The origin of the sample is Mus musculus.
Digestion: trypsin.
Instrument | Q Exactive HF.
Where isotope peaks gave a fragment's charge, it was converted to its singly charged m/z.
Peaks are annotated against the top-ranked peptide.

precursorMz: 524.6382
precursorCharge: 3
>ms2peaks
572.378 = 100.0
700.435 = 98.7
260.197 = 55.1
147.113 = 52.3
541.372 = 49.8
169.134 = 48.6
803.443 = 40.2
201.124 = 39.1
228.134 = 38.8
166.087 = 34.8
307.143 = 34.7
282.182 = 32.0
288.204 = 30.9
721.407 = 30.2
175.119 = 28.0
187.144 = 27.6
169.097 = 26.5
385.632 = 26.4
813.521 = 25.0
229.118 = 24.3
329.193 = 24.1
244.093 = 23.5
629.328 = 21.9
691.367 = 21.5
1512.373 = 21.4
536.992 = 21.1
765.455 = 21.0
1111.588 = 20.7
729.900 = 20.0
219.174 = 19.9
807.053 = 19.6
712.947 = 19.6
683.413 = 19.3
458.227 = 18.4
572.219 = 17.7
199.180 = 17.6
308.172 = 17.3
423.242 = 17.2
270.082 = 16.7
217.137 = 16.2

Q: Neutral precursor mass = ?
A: A neutral mass of 1570.893 Da follows from (m/z − 1.00728) × 3.

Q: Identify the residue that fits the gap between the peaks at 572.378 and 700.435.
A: gap=128.057; residue=glutamine (Q); residue mass=128.059

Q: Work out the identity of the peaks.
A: y(1) = 147.11, y(2) = 260.20, y(3)^2 = 187.14, y(5) = 572.38, y(6) = 700.44, y(7) = 813.52, b(2) = 228.13, b(4) = 458.23, y(6)-NH3 = 683.41

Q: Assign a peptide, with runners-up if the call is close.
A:
- LNETISTLQQAILK [99%]

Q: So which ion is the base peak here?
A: The ion y(5) accounts for m/z 572.378: the last 5 residues (QAILK), charge 1+.

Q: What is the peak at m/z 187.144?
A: The signal at m/z 187.144 corresponds to y(3)^2, namely the last 3 residues (ILK), charge 2+.

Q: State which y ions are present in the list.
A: y1, y2, y3, y5, y6 and y7.